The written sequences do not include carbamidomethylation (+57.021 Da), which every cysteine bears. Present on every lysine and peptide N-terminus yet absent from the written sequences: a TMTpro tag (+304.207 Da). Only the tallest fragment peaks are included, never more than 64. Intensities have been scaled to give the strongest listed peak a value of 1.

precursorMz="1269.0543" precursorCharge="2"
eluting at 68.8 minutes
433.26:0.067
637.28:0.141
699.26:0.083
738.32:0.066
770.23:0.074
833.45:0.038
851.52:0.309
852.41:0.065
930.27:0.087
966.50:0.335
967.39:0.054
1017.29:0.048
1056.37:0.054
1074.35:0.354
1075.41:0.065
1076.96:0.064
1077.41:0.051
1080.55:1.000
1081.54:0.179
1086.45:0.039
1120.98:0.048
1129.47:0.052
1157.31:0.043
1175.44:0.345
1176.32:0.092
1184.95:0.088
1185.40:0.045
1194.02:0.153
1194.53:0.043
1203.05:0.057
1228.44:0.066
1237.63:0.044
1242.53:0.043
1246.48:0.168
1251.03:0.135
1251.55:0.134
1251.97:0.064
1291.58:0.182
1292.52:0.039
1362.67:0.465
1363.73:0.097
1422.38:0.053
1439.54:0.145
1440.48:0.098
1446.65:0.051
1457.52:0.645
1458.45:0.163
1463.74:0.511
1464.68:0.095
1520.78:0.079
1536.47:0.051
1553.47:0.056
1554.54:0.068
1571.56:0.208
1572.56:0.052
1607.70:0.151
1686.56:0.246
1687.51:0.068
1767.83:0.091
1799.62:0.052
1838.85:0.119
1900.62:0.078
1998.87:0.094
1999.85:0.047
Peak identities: b1 at 433.26; b3 at 637.28; y6 at 699.26; b4 at 738.32; y7 at 770.23; b5-H2O at 833.45; b5 at 851.52; b5 isotope at 852.41; y8 at 930.27; b6 at 966.50; b6 isotope at 967.39; y9 at 1017.29; y10-H2O at 1056.37; y10 at 1074.35; y10 isotope at 1075.41; b7 at 1080.55; b7 isotope at 1081.54; y11-H2O at 1157.31; y11 at 1175.44; y11 isotope at 1176.32; y12-H2O at 1228.44; y12 at 1246.48; b9 at 1291.58; b9 isotope at 1292.52; b10 at 1362.67; b10 isotope at 1363.73; y14-H2O at 1439.54; b11-NH3 at 1446.65; y14 at 1457.52; y14 isotope at 1458.45; b11 at 1463.74; b11 isotope at 1464.68; b12 at 1520.78; y15-H2O at 1553.47; y15-NH3 at 1554.54; y15 at 1571.56; y15 isotope at 1572.56; b13 at 1607.70; y16 at 1686.56; y16 isotope at 1687.51; b14 at 1767.83; y17 at 1799.62; b15 at 1838.85; y18 at 1900.62; b16 at 1998.87; b16 isotope at 1999.85
Best hit: QGFTIDNPNATGSCACGDSFN
Confidence: high
Next best: none in contention
Calculated monoisotopic mass: 2536.0919 Da; Cleavages seen: 14 of 20; Measured neutral mass: 2536.094 Da; Stretches of unproven order: G2-F3, P8-N9, G17-N21

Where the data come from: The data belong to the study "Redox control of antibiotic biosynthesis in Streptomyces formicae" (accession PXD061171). Source species: Streptomyces formicae. Recorded for this sample: material: whole-cell biomass; medium: SFM agar; time: 5 days growth. The protease used was trypsin. MS instrument: Orbitrap Eclipse | fragmentation: CID. Expect fragment mass errors of up to 0.5 m/z.